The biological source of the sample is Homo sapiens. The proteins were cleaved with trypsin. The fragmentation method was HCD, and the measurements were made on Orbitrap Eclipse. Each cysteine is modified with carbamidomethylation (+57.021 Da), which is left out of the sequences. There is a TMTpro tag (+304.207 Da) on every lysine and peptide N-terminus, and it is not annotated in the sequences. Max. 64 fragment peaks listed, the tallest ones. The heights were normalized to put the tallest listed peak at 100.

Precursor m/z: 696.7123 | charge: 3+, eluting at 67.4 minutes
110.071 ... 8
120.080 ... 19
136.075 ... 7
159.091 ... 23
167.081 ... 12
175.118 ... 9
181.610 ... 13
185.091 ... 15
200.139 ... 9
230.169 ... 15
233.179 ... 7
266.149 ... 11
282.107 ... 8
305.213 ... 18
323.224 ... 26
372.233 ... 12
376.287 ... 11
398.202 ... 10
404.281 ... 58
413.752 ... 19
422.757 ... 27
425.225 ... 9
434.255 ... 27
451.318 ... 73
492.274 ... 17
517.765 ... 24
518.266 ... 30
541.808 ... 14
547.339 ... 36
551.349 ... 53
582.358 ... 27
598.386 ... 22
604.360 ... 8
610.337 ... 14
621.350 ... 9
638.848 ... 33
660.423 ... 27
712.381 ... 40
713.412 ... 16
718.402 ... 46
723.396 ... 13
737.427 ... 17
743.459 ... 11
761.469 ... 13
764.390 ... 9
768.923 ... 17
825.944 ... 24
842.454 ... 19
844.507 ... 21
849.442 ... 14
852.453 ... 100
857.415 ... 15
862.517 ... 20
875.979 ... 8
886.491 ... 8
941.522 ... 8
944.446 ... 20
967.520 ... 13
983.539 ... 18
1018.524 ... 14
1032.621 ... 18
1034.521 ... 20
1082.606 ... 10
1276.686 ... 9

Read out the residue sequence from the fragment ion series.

Precursor m/z 696.7123, charge 3+, neutral mass 2087.115 Da.

y ions in order from the C-terminus, measured from water plus a proton (19.018):
y1 451.318: +432.300 = K(+304.21)
y2 598.386: +147.068 = F
y3 713.412: +115.026 = D
y4 842.454: +129.042 = E
y5 941.522: +99.068 = V
From the last y ion to the intact peptide (MH+): 1146.60 = an unassigned stretch

b series | from N-terminus | start H+ (1.007):
b1 434.255: +433.248 = E with the terminal +304.21
b2 547.339: +113.084 = L/I
b3 604.360: +57.021 = G
b4 718.402: +114.042 = N
b5 849.442: +131.040 = M
b7 1034.521: +185.079 = a gap that fits A + N, or G + Q (order open)

The complement of y 941.522 lies 113.09 from b 1034.521: L/I

Result: ELGNM[gap 185.079]LVEDFK, incomplete where a mass is shown. L = Leu or Ile.

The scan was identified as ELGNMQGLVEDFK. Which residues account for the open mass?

Gap 185.079 -> QG (185.080)
Calculated mass 2087.122 Da; observed 2087.115 Da.

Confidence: secure
Ions assigned:
451.318,y1
718.402,b4
547.339,b2
434.255,b1
598.386,y2
1034.521,b7
842.454,y4
120.080,immonium F
305.213,tag ion
713.412,y3
849.442,b5
604.360,b3
941.522,y5